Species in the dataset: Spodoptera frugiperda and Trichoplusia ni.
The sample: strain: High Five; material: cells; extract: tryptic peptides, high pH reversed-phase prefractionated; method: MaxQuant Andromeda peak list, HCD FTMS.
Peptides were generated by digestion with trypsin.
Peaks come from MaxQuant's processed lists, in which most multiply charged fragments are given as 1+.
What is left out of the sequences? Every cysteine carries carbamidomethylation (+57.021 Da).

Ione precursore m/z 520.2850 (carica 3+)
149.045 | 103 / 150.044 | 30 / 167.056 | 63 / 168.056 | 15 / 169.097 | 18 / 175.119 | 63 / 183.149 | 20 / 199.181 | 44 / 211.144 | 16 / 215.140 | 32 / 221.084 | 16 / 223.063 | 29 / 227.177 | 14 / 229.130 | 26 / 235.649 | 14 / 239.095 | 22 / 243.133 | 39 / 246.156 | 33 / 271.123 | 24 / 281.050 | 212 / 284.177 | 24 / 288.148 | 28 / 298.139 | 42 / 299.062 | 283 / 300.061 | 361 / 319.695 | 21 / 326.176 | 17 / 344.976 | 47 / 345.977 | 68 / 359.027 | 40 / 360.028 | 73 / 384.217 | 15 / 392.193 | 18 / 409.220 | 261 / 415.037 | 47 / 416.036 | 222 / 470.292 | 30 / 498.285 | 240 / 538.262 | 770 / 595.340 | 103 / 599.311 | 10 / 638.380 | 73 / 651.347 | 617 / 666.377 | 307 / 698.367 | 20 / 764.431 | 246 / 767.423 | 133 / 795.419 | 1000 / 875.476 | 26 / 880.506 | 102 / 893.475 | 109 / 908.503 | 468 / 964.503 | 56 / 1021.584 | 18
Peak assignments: y1 +R = 175.119, y2 +A = 246.156, y3 +Y = 409.220, y4 +E = 538.262, y5 +I = 651.347, y5^2+ = 326.176, y6 +L = 764.431, y7 +E = 893.475, y8 +A = 964.503, b2 +MR = 288.148, b4 +PL = 498.285, b5 +P = 595.340, b6 +A = 666.377, b7 +E = 795.419, b8 +L = 908.503, b9 +I = 1021.584, y2-NH3 = 229.130, y3-NH3 = 392.193, b2-NH3 = 271.123, a4 = 470.292, a6 = 638.380, a7 = 767.423, a8 = 880.506, int. PA = 169.097, int. PL-CO = 183.149, int. LI-CO = 199.181, int. PL = 211.144, int. EL-CO = 215.140, int. LI = 227.177, int. EL = 243.133, int. PAE = 298.139
Possible sequences: {"MRPLPAELIEYAR": "confident"}
Error: -0.4 ppm
Intensity explained: 74%
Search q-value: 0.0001
Protein: Exosome complex component 10 homolog (LOC113502926, A0A7E5WIJ7)
Residues: 377-389
Organism: Trichoplusia ni
Observed mass: 1557.833 Da
Order taken from the database: M1-R2, P3-L4